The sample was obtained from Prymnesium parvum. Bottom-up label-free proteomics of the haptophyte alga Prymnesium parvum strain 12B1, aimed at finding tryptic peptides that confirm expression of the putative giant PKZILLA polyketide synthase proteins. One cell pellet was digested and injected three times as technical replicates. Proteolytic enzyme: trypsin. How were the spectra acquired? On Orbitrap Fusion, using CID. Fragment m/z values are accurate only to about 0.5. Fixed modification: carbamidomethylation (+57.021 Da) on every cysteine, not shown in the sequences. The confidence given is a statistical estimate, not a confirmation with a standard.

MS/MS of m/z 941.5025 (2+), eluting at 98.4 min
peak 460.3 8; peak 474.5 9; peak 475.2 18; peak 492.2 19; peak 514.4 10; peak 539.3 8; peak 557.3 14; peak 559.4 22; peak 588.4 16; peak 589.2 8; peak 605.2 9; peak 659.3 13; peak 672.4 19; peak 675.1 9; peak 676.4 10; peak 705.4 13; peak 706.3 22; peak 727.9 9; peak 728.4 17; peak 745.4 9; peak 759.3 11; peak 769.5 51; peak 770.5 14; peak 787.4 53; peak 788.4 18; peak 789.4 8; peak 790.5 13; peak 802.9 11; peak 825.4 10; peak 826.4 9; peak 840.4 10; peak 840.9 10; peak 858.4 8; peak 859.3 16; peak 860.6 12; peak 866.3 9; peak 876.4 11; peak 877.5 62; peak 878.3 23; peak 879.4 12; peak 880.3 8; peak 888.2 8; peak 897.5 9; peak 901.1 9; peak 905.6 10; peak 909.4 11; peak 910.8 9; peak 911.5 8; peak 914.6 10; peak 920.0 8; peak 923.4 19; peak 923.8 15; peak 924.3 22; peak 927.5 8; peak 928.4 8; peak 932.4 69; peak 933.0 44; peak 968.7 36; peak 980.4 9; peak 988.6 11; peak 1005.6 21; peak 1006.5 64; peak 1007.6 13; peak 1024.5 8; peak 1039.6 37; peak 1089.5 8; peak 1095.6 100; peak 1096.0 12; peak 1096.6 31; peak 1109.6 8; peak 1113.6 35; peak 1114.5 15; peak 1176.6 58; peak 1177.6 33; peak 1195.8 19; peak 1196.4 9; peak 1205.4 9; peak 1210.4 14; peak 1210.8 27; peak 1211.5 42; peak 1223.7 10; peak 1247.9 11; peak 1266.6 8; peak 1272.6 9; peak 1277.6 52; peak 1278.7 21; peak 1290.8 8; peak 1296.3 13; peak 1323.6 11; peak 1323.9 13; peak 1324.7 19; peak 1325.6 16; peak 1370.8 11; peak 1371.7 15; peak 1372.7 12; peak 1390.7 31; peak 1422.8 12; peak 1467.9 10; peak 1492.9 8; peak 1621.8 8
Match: FLGAAVLDPSAAPDPTLAR - 99%
Precursor error: -4.9 ppm
Intensity explained: 27%
Bonds covered: 7 of 18
From protein: WW domain-containing protein (AB1Y20_023144, A0AB34JDW2)
Position in protein: 923-941
Species: Prymnesium parvum
Observed mass: 1880.990 Da
Order not shown by the fragments: F1-L2, G3-V6, L7-D8, P9-S10, P13-D14, P15-R19
What each peak is:
m/z 1095.6: y11
m/z 932.4: p-H2O²⁺
m/z 787.4: b8
m/z 769.5: y7
m/z 1113.6: b12
m/z 1210.8: b13 or y12
m/z 559.4: b6
m/z 672.4: y6 or b7
m/z 788.4: b8 13C
m/z 1114.5: b12 13C
m/z 770.5: y7 13C
m/z 557.3: y5
m/z 1422.8: y14 or b15
m/z 1323.6: y13
m/z 840.4: y8
m/z 460.3: b5 or y4
m/z 1621.8: y17
m/z 911.5: y9